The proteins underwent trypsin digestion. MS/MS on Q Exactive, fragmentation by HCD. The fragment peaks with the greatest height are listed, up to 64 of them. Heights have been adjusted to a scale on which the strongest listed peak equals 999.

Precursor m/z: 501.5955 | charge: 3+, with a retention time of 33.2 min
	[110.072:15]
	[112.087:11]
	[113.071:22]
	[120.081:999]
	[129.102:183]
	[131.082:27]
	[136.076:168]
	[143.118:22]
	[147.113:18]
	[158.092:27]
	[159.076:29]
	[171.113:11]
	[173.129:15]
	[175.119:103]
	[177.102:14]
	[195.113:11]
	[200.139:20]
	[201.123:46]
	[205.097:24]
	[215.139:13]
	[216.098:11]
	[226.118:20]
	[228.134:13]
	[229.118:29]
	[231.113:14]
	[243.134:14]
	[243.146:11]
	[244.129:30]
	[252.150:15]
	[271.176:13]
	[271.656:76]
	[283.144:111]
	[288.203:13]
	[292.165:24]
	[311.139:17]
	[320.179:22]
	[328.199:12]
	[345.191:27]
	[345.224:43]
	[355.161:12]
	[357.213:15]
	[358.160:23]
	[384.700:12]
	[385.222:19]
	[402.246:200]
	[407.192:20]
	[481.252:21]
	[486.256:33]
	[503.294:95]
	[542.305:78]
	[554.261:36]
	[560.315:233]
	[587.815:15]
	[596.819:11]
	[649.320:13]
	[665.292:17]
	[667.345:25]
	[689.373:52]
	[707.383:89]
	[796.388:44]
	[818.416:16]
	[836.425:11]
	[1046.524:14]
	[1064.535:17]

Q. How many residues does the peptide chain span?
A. 13 amino acid residues.

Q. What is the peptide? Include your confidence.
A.
#1 FYKDLEFGTGGLR, 99%

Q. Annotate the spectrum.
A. 112.087 [imm R-17]; 120.081 [imm F]; 131.082 [internal-GT-28]; 136.076 [imm Y]; 143.118 [internal-GL-28]; 158.092 [y_1-17]; 159.076 [internal-GT]; 171.113 [internal-GL]; 175.119 [y_1]; 177.102 [internal-FG-28]; 201.123 [internal-DL-28]; 205.097 [internal-FG]; 215.139 [internal-LE-28]; 216.098 [internal-GTG]; 228.134 [internal-GGL]; 229.118 [internal-DL]; 243.134 [internal-LE]; 243.146 [y_5-18^2]; 244.129 [internal-KD]; 252.150 [y_5^2]; 271.176 [y_2-17]; 271.656 [y_6-18^2]; 283.144 [a_2]; 288.203 [y_2]; 292.165 [internal-YK]; 311.139 [b_2]; 328.199 [y_3-17]; 345.191 [y_7-18^2]; 345.224 [y_3]; 357.213 [internal-KDL]; 358.160 [internal-DLE]; 385.222 [y_4-17]; 402.246 [y_4]; 407.192 [internal-YKD]; 486.256 [internal-KDLE]; 503.294 [y_5]; 542.305 [y_6-18]; 554.261 [b_4]; 560.315 [y_6]; 587.815 [y_11-18^2]; 596.819 [y_11^2]; 667.345 [b_5]; 689.373 [y_7-18]; 707.383 [y_7]; 796.388 [b_6]; 818.416 [y_8-18]; 836.425 [y_8]; 1046.524 [y_10-18]; 1064.535 [y_10]

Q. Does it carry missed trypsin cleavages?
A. Number missed: 1, directly after K3.

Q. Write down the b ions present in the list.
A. b2, b4, b5 and b6.

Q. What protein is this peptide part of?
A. Phosphoglucomutase (Cthe_1265, A3DEW8, Acetivibrio thermocellus), residues 38 to 50.

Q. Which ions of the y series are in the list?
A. y1, y2, y3, y4, y5, y6, y7, y8, y10 and y11.